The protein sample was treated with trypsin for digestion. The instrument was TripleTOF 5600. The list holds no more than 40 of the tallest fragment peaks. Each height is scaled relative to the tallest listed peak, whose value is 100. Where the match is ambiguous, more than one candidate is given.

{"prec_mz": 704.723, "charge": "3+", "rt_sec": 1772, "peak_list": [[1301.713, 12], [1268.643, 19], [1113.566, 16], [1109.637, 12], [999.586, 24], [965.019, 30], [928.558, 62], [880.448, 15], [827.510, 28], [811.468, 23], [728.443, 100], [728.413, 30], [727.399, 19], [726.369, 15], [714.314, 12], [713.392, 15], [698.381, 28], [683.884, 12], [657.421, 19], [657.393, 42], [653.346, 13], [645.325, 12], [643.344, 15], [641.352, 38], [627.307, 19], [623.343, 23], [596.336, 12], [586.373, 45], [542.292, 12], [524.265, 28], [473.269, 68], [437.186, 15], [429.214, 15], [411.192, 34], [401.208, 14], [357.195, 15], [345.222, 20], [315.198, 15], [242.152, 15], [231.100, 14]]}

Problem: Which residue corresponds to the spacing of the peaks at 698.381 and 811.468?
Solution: It works out to 113.087, which fits leucine or isoleucine (L/I) (residue mass 113.084).

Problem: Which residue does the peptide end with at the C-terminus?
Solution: Arginine, written R.

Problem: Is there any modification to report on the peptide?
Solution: None.

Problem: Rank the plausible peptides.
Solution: EEGLLVGISSGAATVAALQVAR (near certain)

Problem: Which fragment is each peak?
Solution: 231.100 (a2), 242.152 (int LQ), 345.222 (y3), 411.192 (b4-H2O), 524.265 (b5-H2O), 542.292 (b5), 586.373 (y5), 623.343 (b6-H2O), 641.352 (b6), 657.393 (y6), 698.381 (b7), 727.399 (y16-H2O 2+), 728.443 (y7), 811.468 (b8), 827.510 (y8), 928.558 (y9), 999.586 (y10), 1109.637 (y12-H2O), 1113.566 (b12), 1301.713 (y14)

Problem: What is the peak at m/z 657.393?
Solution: At m/z 657.393: y6, corresponding to the last 6 residues (ALQVAR), charge 1+.